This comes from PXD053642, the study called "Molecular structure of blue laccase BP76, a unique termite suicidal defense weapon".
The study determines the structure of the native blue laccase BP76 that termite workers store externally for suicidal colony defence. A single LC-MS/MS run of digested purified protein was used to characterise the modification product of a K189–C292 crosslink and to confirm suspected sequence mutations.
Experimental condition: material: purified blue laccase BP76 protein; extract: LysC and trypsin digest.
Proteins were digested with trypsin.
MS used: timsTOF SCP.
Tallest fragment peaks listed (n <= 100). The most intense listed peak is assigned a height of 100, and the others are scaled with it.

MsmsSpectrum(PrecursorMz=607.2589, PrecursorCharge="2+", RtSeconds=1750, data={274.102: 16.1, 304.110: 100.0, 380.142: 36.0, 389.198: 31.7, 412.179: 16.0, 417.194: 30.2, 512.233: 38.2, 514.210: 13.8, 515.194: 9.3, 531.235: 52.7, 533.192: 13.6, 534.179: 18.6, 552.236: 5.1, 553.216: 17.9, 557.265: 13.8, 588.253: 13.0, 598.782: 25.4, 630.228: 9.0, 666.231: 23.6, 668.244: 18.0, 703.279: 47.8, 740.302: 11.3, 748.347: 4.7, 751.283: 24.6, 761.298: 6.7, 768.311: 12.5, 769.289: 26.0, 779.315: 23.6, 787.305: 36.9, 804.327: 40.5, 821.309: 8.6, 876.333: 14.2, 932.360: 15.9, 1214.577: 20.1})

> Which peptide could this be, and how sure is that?
STDLNGDTYDL (99%)

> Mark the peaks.
274.102: int GDT | 304.110: b(3) | 380.142: int DTY | 389.198: a(4) | 417.194: b(4) | 514.210: b(5)-NH3 | 531.235: b(5) | 588.253: b(6) | 703.279: b(7) | 779.315: y(7)-H2O | 787.305: b(8)-NH3 | 804.327: b(8)

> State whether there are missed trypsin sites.
It has none.

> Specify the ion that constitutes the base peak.
The peak at m/z 304.110 comes from b(3), that is, the first 3 residues (STD), charge 1+.

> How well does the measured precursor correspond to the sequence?
The m/z calculates to 607.2646, so the error is -9.4 ppm.